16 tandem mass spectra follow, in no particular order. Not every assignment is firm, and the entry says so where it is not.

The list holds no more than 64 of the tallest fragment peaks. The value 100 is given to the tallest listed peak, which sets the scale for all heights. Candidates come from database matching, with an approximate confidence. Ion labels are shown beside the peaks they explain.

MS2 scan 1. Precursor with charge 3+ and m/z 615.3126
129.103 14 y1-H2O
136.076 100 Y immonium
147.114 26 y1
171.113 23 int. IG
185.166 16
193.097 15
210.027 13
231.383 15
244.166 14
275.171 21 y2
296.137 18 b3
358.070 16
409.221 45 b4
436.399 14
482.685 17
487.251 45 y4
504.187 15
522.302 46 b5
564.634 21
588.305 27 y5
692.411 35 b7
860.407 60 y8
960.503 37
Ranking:
  ASHILIGYEGSQTPN[+0.9840]QK - probable
Elemental formula: C80H126N22O28
Calculated monoisotopic mass: 1842.9112 Da
Precursor error: +2.6 ppm
Share of listed intensity explained: 70%
Neutral mass: 1842.916 Da
Order not shown by the fragments: A1-H3, I6-G7, Y8-E9, G10-Q12, P14-N15

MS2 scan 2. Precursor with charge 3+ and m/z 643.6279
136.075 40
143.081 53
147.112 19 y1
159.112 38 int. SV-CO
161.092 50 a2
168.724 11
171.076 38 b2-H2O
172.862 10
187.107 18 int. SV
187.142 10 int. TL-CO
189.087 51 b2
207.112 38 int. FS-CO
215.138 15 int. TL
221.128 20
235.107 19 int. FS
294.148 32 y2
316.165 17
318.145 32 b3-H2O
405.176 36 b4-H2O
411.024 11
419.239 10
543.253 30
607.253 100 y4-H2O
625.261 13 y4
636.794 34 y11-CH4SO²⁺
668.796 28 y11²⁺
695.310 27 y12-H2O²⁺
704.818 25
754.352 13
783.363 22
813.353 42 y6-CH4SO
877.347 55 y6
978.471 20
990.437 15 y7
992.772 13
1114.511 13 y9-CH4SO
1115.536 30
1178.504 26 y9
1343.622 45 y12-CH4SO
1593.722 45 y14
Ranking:
  STFSVAGTSTLHDW[+15.9949]EM[+15.9949]K - likely
Neutral mass: 1927.862 Da

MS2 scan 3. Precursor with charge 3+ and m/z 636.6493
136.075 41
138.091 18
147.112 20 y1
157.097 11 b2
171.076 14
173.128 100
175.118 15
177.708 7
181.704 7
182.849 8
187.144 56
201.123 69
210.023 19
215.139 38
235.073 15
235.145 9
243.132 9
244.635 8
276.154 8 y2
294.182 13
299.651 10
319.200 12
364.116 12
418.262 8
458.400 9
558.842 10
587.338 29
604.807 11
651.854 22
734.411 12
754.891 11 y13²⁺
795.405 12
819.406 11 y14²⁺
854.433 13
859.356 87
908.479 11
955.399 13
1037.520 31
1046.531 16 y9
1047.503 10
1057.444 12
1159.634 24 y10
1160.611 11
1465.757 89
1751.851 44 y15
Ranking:
  GVNESN[+0.9840]FLAQQSLKDEK - likely
Neutral mass: 1906.926 Da

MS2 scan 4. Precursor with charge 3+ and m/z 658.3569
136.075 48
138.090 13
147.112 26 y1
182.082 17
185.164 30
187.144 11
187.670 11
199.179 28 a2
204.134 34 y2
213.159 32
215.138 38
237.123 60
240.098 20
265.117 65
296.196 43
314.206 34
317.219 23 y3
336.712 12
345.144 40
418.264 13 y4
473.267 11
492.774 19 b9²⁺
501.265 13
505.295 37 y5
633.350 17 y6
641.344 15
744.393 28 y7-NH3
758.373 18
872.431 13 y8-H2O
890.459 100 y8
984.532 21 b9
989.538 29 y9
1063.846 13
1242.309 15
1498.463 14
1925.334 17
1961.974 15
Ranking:
  ILKN[+0.9840]GSIEQVEQQSTLGK - probable
Elemental formula: C84H145N23O31
Calculated monoisotopic mass: 1972.0477 Da
Precursor error: +0.6 ppm
Share of listed intensity explained: 39%
Neutral mass: 1972.049 Da
Order not shown by the fragments: I1-Q9, E11-Q12

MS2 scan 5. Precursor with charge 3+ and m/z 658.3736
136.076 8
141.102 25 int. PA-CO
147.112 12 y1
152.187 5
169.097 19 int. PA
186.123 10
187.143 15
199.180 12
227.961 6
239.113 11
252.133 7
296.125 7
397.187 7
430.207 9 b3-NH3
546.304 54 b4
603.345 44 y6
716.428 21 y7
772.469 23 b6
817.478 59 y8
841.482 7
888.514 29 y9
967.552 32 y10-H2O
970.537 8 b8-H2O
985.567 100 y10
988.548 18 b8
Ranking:
  [+57.0215]-NFKVILSEPATITNAAVK - unlikely
  NFK[+57.0215]VILSEPATITNAAVK - unlikely
Positional isomers that this scan does not fully resolve.
Neutral mass: 1972.099 Da

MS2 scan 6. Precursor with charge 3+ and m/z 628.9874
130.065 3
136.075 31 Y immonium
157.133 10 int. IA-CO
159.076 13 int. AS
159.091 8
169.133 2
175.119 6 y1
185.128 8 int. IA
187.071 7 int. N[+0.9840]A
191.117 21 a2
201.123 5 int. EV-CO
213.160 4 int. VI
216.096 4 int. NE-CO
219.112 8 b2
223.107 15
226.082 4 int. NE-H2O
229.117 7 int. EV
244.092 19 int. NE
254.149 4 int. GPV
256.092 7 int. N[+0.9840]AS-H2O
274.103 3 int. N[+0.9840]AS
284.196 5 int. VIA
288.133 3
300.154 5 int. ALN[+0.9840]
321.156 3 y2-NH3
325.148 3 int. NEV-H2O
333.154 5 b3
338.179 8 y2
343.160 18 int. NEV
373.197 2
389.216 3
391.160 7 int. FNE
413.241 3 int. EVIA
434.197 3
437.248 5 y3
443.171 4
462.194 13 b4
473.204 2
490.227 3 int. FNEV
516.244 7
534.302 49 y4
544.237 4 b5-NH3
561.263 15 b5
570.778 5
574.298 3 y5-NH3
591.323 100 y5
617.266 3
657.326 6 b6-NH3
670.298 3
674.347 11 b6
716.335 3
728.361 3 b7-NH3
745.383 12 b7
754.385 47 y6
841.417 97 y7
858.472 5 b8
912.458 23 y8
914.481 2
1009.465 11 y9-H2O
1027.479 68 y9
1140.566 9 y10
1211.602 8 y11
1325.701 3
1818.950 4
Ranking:
  AFNEVIALN[+0.9840]ASYGPVYR - confident
Elemental formula: C87H129N21O26
Calculated monoisotopic mass: 1883.9418 Da
Precursor error: -0.7 ppm
Share of listed intensity explained: 91%
Neutral mass: 1883.940 Da
Order not shown by the fragments: A1-F2

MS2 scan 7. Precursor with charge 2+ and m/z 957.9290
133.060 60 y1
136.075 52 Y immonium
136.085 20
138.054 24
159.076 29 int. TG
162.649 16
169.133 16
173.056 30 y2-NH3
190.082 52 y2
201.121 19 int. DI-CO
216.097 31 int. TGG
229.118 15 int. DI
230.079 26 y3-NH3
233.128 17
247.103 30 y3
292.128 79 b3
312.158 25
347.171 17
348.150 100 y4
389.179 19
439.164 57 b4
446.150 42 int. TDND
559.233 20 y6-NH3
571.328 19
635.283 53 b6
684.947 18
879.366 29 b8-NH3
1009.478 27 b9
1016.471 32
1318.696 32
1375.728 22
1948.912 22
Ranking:
  AGYM[+15.9949]PVNFLTDNDITGGN - probable
Elemental formula: C82H123N21O30S
Calculated monoisotopic mass: 1913.8465 Da
Precursor error: -1.6 ppm
Share of listed intensity explained: 72%
Neutral mass: 1913.843 Da
Peptide ends: one end was not made by the enzyme
Order not shown by the fragments: A1-Y3, P5-V6, N7-L9, T10-I14

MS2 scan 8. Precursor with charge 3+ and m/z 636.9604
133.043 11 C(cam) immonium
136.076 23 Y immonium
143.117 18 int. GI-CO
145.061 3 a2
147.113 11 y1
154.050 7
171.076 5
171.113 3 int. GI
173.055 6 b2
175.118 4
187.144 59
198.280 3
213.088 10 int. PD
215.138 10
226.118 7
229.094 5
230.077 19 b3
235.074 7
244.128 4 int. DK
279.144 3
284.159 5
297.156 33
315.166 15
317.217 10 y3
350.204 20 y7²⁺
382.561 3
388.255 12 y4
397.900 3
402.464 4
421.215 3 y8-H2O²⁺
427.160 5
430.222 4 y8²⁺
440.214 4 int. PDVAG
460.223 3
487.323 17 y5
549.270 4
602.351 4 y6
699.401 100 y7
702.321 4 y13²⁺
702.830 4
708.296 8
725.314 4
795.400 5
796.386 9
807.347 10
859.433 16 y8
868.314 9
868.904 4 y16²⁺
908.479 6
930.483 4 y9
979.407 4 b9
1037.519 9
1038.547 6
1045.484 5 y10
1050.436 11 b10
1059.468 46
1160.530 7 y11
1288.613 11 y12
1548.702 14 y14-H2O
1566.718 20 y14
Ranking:
  GDGIYDKDDAC[+57.0215]PDVAGLK - confident
Elemental formula: C80H125N21O31S
Calculated monoisotopic mass: 1907.8571 Da
Precursor error: +1.2 ppm
Share of listed intensity explained: 56%
Neutral mass: 1907.859 Da
Peptide ends: one end was not made by the enzyme
Order not shown by the fragments: G1-D2, G16-L17

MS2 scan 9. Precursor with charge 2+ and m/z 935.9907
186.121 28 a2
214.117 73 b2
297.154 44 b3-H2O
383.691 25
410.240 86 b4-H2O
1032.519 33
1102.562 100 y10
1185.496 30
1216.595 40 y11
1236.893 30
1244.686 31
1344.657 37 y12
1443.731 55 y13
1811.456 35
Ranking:
  NVTIVQNPLSSLEDDVK - probable
Elemental formula: C80H135N21O30
Calculated monoisotopic mass: 1869.9684 Da
Precursor error: -0.8 ppm
Share of listed intensity explained: 72%
Neutral mass: 1869.967 Da
Peptide ends: one end was not made by the enzyme
Order not shown by the fragments: N1-V2, T3-I4, P8-K17

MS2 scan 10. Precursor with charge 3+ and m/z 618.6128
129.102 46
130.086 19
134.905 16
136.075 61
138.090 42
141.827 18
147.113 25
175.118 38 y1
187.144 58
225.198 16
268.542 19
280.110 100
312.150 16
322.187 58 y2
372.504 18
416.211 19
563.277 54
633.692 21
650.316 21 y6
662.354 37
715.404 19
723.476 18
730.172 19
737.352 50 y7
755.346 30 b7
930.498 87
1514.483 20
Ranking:
  HQDVFGAAGSM[+15.9949]SGGVDFR - probable
Elemental formula: C78H116N24O27S
Calculated monoisotopic mass: 1852.8162 Da
Precursor error: +0.2 ppm
Share of listed intensity explained: 21%
Neutral mass: 1852.817 Da
Order not shown by the fragments: H1-A7, A8-M11, G13-D16

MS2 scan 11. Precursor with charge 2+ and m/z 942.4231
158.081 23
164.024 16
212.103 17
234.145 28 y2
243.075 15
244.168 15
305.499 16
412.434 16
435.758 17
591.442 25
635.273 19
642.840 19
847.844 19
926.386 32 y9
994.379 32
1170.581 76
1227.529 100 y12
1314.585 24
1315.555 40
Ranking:
  LEGGAAASPFGSGFGDNN[+0.9840]SK - likely
  LEGGAAASPFGSGFGDN[+0.9840]NSK - unlikely
Positional isomers that this scan does not fully resolve.
Neutral mass: 1882.832 Da

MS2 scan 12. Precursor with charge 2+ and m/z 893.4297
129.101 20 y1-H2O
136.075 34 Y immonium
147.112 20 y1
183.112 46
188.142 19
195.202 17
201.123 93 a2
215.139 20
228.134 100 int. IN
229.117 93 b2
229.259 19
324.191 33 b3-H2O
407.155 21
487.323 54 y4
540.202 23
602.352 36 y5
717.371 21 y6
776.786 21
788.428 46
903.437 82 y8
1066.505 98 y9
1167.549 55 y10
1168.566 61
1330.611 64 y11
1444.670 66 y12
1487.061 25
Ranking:
  EVINYTYDADN[+0.9840]NIIK - probable
  EVINYTYDADNN[+0.9840]IIK - unlikely
Positional isomers that this scan does not fully resolve.
Elemental formula: C79H120N18O29
Calculated monoisotopic mass: 1784.8469 Da
Precursor error: -1.1 ppm
Share of listed intensity explained: 73%
Neutral mass: 1784.845 Da
Order not shown by the fragments: E1-V2, D8-A9, N12-I14

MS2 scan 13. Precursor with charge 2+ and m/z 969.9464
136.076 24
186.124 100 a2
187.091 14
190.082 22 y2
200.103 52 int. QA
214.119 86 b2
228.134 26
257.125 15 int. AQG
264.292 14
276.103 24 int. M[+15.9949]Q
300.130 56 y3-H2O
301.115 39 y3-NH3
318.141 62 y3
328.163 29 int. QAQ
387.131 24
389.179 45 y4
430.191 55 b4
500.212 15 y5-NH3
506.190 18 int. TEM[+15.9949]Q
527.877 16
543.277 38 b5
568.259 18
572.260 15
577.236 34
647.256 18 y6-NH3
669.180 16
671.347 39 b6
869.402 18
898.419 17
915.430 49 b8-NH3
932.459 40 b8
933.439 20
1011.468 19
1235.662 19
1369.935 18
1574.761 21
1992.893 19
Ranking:
  NVTDLQNFLTEM[+15.9949]QAQGN - confident
Elemental formula: C80H127N23O31S
Calculated monoisotopic mass: 1937.8789 Da
Precursor error: -0.3 ppm
Share of listed intensity explained: 70%
Neutral mass: 1937.878 Da
Peptide ends: one end was not made by the enzyme
Order not shown by the fragments: N1-V2, T3-D4, N7-F8, L9-Q13, G16-N17

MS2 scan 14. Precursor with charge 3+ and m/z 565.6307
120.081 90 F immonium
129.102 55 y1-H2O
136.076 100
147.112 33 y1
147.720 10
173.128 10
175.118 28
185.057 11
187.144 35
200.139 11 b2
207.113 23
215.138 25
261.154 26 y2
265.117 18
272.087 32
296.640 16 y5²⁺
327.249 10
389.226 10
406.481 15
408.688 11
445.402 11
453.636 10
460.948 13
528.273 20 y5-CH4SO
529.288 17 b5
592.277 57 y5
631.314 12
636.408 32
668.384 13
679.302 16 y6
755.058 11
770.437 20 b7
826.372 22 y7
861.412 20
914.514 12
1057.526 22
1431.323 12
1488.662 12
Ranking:
  AKIDTIQVFSPSM[+15.9949]NK - probable
  AKIDTIQVFSP[+15.9949]SMNK - unlikely
Positional isomers that this scan does not fully resolve.
Elemental formula: C74H123N19O24S
Calculated monoisotopic mass: 1693.8709 Da
Precursor error: -0.4 ppm
Share of listed intensity explained: 43%
Neutral mass: 1693.870 Da
Peptide ends: one end was not made by the enzyme
Order not shown by the fragments: A1-K2, I3-T5, I6-Q7, P11-M13

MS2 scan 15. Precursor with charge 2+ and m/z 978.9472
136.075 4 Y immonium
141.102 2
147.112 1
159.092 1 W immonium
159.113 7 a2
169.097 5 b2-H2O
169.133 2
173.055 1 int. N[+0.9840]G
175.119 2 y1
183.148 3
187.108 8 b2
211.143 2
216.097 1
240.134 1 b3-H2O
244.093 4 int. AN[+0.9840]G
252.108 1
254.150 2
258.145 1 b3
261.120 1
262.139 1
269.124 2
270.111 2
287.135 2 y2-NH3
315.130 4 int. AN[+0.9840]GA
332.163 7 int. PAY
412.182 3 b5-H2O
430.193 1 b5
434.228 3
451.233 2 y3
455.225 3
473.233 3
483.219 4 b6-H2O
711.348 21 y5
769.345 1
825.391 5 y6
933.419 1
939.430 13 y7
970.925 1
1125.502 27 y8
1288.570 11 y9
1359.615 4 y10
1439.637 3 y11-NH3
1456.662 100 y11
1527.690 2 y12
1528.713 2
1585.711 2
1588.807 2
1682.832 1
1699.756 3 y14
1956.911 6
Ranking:
  SVAN[+0.9840]GAPAYWNNPYFER - possible
Neutral mass: 1955.880 Da

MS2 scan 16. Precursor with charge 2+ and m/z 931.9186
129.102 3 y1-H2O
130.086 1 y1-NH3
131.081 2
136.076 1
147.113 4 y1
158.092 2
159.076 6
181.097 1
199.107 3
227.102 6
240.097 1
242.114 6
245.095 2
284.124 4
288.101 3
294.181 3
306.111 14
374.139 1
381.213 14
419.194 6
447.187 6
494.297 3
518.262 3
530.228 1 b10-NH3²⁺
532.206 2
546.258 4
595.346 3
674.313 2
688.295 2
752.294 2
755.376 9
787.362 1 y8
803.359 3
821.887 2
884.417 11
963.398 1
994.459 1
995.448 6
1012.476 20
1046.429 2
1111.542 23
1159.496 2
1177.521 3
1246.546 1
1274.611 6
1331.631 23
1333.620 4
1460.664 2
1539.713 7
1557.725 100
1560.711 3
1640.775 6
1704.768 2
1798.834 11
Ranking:
  GGDADIRQ[+0.9840]DFPGGWAGDK - possible
  GGDADIRQDFPGGWAGDK picked at isotope +1 - unlikely
The extra dalton could be deamidation or an isotope peak.
Neutral mass: 1861.823 Da

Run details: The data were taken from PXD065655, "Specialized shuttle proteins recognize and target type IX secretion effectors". This one is from Flavobacterium johnsoniae. Digestion protease: trypsin. Instrument | Q Exactive Plus. Where isotope peaks gave a fragment's charge, it was converted to its singly charged m/z.